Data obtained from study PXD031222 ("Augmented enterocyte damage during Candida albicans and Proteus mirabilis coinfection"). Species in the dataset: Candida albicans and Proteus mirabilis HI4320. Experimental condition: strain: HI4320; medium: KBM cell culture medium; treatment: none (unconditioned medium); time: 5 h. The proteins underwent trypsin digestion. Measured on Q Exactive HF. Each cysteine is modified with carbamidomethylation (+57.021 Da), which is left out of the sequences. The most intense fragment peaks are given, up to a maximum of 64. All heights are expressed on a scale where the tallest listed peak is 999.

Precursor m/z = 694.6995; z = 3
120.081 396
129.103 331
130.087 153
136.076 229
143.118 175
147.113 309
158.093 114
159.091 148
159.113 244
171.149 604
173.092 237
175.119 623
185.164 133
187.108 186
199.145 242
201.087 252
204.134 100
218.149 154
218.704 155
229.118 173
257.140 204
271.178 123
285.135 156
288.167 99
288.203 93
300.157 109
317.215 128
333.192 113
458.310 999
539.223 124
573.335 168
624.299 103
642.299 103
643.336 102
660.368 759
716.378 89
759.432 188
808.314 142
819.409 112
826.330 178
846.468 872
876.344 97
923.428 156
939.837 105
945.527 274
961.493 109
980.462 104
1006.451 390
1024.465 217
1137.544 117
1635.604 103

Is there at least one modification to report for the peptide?
No reportable modification.

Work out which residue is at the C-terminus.
Arginine (R)

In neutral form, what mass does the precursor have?
2081.077 Da, obtained as 3 × (m/z − 1.00728).

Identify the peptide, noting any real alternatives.
VVSEAHNEGTIVSVSDGIIR
How sure: firm, 99%
Lower-ranked matches: -

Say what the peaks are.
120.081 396 none
129.103 331 none
130.087 153 none
136.076 229 none
143.118 175 none
147.113 309 none
158.093 114 y1-NH3
159.091 148 none
159.113 244 internal VS-CO
171.149 604 a2
173.092 237 internal EA-CO
175.119 623 y1
185.164 133 none
187.108 186 internal VS
199.145 242 b2
201.087 252 internal EA
204.134 100 none
218.149 154 none
218.704 155 none
229.118 173 none
257.140 204 none
271.178 123 y2-NH3
285.135 156 none
288.167 99 none
288.203 93 y2
300.157 109 none
317.215 128 none
333.192 113 none
458.310 999 y4
539.223 124 none
573.335 168 y5
624.299 103 none
642.299 103 none
643.336 102 y6-NH3
660.368 759 y6
716.378 89 none
759.432 188 y7
808.314 142 none
819.409 112 none
826.330 178 none
846.468 872 y8
876.344 97 none
923.428 156 b9
939.837 105 none
945.527 274 y9
961.493 109 none
980.462 104 none
1006.451 390 b10-H2O
1024.465 217 b10
1137.544 117 b11
1635.604 103 none